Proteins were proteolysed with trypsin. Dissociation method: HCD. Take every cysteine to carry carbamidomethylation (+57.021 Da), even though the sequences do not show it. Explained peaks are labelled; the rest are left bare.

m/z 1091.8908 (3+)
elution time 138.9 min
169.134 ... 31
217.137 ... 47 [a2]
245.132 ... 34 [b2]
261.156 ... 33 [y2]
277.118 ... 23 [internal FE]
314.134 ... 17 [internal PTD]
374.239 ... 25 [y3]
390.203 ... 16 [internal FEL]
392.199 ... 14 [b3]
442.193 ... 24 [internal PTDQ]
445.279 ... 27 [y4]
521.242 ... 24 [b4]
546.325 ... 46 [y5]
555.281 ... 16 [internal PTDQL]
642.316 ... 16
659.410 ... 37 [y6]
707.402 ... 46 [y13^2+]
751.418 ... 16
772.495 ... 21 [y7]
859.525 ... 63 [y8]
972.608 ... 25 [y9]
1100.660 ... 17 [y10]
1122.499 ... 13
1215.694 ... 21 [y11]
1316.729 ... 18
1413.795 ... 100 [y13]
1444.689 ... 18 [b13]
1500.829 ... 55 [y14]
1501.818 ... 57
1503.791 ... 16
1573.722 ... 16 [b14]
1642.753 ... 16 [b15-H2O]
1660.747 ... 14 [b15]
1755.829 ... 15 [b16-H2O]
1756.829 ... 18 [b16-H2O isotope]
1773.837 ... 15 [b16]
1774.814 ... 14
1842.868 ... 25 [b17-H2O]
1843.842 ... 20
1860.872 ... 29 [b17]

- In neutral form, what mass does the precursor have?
  3272.651 Da, found by subtracting 1.00728 from the m/z and multiplying the difference by 3.

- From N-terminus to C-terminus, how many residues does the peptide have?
  Peptide length = 30 residues.

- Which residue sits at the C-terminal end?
  Lysine [K].

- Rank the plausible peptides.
  LMFELTDAVSHAEESLSPTDQLSLLTALNK (secure)

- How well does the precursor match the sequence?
  Calculated m/z 1091.8902 implies an error of +0.6 ppm.

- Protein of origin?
  Biotin--synthetase (birA, Q6MJL2, Bdellovibrio bacteriovorus), residues 193 to 222.